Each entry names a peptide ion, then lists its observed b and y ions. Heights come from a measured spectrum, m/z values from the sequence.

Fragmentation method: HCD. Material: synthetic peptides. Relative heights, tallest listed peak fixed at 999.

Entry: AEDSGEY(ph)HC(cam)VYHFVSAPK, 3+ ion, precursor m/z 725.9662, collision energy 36
147.113	290	y1
201.087	480	b2
244.166	999	y2
315.203	130	y3
316.114	120	b3
393.219	40	y7 2+
402.235	270	y4
501.303	100	y5
604.300	30	y10 2+
648.372	230	y6
672.830	110	y11 2+
764.764	190	b12 2+
785.430	140	y7
794.344	120	y12 2+
887.376	150	y14 2+
930.892	110	y15 2+
948.494	160	y8
988.406	100	y16 2+
1207.593	90	y10
1391.461	40	b11

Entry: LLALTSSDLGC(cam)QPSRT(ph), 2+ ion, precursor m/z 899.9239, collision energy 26
227.175	420	b2
298.213	899	b3
356.133	60	y2
411.297	230	b4
443.165	50	y3
512.344	160	b5
540.218	999	y4
599.376	50	b6
668.276	90	y5
694.779	70	y12 2+
751.321	200	y13 2+
786.840	140	y14 2+
800.412	60	b15 2+
801.435	250	b8
828.307	140	y6
885.328	759	y7
914.519	130	b9
998.413	340	y8
1113.439	260	y9
1131.571	60	b11
1200.471	400	y10
1259.630	150	b12
1287.504	789	y11
1388.551	899	y12
1501.635	170	y13
1572.672	120	y14

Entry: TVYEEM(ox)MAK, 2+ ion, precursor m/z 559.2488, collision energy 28
147.113	70	y1
201.123	310	b2
218.150	20	y2
349.190	20	y3
364.187	10	b3
459.191	110	y7 2+
496.226	40	y4
625.268	130	y5
754.311	170	y6
917.374	999	y7
1016.443	30	y8

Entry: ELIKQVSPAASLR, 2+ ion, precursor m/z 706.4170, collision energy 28
243.134	380	b2
356.218	143	b3
528.812	666	y10 2+
585.354	285	y11 2+
612.372	190	b5
614.362	333	y6
641.896	95	y12 2+
701.394	761	y7
711.440	190	b6
800.462	666	y8
928.521	999	y9
1056.616	333	y10

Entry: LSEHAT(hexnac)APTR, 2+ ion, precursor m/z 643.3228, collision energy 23
175.119	60	y1
373.219	300	y3
444.257	310	y4
467.225	519	b4
478.743	999	y7 2+
538.262	679	b5
543.265	400	y8 2+
586.781	340	y9 2+
748.384	649	y5
819.421	679	y6
956.480	200	y7

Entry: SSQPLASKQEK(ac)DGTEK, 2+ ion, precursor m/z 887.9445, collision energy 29
147.113	20	y1
175.071	20	b2
276.155	30	y2
303.130	30	b3
377.203	20	y3
400.183	60	b4
434.225	200	y4
513.267	50	b5
549.251	70	y5
584.304	60	b6
631.815	60	y11 2+
671.336	20	b7
719.357	60	y6
736.883	999	y13 2+
800.912	20	y14 2+
844.429	30	y15 2+
848.400	60	y7
976.458	110	y8
1056.532	50	b10
1104.553	90	y9
1191.585	280	y10
1226.638	20	b11
1262.622	210	y11
1341.664	80	b12
1375.706	60	y12
1472.759	330	y13